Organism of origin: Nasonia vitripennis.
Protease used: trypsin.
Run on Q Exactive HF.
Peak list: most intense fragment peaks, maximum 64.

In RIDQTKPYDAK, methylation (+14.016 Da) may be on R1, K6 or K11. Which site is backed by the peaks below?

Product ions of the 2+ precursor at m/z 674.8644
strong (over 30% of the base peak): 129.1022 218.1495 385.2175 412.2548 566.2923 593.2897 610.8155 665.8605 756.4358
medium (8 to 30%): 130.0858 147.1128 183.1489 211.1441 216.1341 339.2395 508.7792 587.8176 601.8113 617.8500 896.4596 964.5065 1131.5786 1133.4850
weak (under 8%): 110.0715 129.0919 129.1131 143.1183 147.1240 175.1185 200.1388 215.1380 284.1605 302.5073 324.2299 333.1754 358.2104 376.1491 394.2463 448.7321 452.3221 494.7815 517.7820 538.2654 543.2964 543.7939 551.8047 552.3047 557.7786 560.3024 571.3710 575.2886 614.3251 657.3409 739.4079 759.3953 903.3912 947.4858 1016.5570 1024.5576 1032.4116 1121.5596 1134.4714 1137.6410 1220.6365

The location is K6: RIDQTK[Methyl]PYDAK. b3 at 385.2175, b5 at 614.3251 and y8 at 964.5065 can be matched with the modification on K6, but not with it on R1. What is seen for b9++ at 566.2923, y5 at 593.2897 and b6 at 756.4358 fits K6 and does not fit K11.

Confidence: highly likely
Peak annotations:
* 129.10 = y1-H2O
* 129.11 = a1
* 130.09 = y1-NH3
* 147.11 = y1
* 200.14 = y2-H2O
* 218.15 = y2
* 333.18 = y3
* 376.15 = internal-PYD
* 385.22 = b3
* 508.78 = b8++
* 557.78 = b9-NH3++
* 566.29 = b9++
* 593.29 = y5
* 601.81 = b10++
* 614.33 = b5
* 665.86 = parent-H2O++
* 739.41 = b6-NH3
* 756.44 = b6
* 947.49 = y8-NH3
* 964.51 = y8
* 1016.56 = b8
* 1131.58 = b9